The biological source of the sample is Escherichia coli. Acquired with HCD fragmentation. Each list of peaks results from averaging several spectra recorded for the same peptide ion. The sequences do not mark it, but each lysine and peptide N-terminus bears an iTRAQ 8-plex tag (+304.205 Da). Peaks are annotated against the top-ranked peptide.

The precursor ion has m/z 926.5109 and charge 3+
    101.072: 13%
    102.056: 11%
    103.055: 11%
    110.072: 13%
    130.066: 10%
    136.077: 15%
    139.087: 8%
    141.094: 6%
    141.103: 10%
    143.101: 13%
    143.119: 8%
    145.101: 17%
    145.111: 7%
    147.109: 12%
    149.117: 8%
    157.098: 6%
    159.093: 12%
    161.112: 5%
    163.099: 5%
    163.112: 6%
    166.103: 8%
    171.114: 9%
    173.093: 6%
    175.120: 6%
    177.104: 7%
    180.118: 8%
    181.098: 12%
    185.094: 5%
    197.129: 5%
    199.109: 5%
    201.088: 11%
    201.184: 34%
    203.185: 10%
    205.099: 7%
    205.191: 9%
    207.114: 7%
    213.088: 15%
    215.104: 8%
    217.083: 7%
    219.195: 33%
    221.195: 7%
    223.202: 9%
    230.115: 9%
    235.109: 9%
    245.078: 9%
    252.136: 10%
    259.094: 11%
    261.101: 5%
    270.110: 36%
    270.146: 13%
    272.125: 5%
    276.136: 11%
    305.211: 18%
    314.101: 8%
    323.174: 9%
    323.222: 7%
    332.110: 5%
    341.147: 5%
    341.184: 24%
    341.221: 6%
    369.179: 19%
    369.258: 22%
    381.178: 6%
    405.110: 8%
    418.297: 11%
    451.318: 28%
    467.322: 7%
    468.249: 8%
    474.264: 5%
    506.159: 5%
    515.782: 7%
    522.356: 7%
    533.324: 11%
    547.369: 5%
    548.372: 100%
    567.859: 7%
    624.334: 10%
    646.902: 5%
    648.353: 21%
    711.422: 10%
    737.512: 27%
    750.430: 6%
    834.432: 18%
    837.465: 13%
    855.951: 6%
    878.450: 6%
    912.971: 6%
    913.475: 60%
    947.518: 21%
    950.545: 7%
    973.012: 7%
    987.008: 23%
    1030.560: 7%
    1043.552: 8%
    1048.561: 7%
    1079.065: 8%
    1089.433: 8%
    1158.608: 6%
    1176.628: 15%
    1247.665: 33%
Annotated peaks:
* 451.318 = y1 +K
* 548.372 = y2 +P
* 750.430 = y4 +SD
* 837.465 = y5 +S
* 950.545 = y6 +L
* 418.297 = b1 +L
* 533.324 = b2 +D
* 648.353 = b3 +D
* 834.432 = b4 +W
* 947.518 = b5 +L
* 1048.561 = b6 +T
* 1176.628 = b7 +Q
* 1247.665 = b8 +A
* 1030.560 = b6-H2O
* 1158.608 = b7-H2O
* 270.110 = int. PDG
* 272.125 = int. DGV
* 341.147 = int. APDG
* 369.179 = int. PDGV
* 468.249 = int. PDGVV
* 101.072 = Q immonium
* 159.093 = W immonium
* 305.211 = whole tag
Putative IDs:
1. LDDWLTQAPDGVVLLSSDPK [99%]
Formula: C111[13C]14H201N29[15N]2O39; From protein: Hydrogenase-1 operon protein HyaE (hyaE, P19931); Protein's organism: Escherichia coli; Order taken from the database: P9-L14, S17-D18